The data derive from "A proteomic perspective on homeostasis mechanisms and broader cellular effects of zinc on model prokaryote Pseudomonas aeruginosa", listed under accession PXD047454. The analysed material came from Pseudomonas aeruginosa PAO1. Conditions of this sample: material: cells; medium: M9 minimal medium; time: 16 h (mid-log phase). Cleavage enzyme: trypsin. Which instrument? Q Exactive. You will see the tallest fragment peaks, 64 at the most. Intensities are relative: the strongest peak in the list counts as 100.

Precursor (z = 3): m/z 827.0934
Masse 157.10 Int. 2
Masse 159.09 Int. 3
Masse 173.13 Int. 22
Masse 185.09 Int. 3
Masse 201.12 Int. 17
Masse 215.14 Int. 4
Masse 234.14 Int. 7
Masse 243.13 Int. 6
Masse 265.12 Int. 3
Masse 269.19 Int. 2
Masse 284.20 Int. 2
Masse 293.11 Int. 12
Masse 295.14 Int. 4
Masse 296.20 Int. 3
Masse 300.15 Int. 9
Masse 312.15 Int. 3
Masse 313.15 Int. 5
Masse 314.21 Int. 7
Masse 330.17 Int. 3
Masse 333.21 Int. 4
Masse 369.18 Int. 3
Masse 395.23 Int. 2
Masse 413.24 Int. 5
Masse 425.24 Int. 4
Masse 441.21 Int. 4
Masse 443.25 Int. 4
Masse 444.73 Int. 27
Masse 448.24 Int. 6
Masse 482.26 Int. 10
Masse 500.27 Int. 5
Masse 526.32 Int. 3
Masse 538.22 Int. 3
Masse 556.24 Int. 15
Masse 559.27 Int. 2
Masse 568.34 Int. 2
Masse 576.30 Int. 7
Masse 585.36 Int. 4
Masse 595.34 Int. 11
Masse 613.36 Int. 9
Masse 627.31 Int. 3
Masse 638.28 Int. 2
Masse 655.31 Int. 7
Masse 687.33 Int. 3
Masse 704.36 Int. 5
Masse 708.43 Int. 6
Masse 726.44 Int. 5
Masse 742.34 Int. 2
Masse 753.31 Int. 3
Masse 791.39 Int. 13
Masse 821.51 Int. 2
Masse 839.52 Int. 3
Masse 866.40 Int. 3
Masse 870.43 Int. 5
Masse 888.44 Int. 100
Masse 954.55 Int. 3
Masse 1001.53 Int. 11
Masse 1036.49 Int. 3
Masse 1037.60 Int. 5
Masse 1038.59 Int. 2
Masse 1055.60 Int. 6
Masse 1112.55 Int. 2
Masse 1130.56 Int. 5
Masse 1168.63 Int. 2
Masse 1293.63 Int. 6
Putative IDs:
- SILEGILLDTMYEIPSQQDVSK	0.99
Mods: none; Calculated monoisotopic mass: 2478.2564 Da; Error: +0.8 ppm; Intensity explained: 89%; Cleavages seen: 19 of 21; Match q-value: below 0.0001; Measured neutral mass: 2478.258 Da; Residues whose order the peaks leave open: S1-I2, S21-K22
Peak annotations: internal-PS-CO at 157.10, a2 at 173.13, internal-PS at 185.09, b2 at 201.12, internal-LE-CO at 215.14, y2 at 234.14, internal-LE at 243.13, internal-YE-CO at 265.12, internal-GIL at 284.20, internal-YE at 293.11, internal-PSQ-H2O at 295.14, b3-H2O at 296.20, internal-LEG at 300.15, internal-PSQ at 313.15, b3 at 314.21, y3 at 333.21, internal-ILEG at 413.24, b4-H2O at 425.24, internal-PSQQ at 441.21, b4 at 443.25, y8²⁺ at 444.73, y4 at 448.24, b5-H2O at 482.26, b5 at 500.27, internal-PSQQD at 556.24, y5-NH3 at 559.27, y5 at 576.30, a6 at 585.36, b6-H2O at 595.34, b6 at 613.36, internal-PSQQDV at 655.31, y6-NH3 at 687.33, y6 at 704.36, b7-H2O at 708.43, b7 at 726.44, y7 at 791.39, b8-H2O at 821.51, b8 at 839.52, y8-H2O at 870.43, y8 at 888.44, b9 at 954.55, y9 at 1001.53, b10 at 1055.60, y10-H2O at 1112.55, y10 at 1130.56, b11-H2O at 1168.63, y11 at 1293.63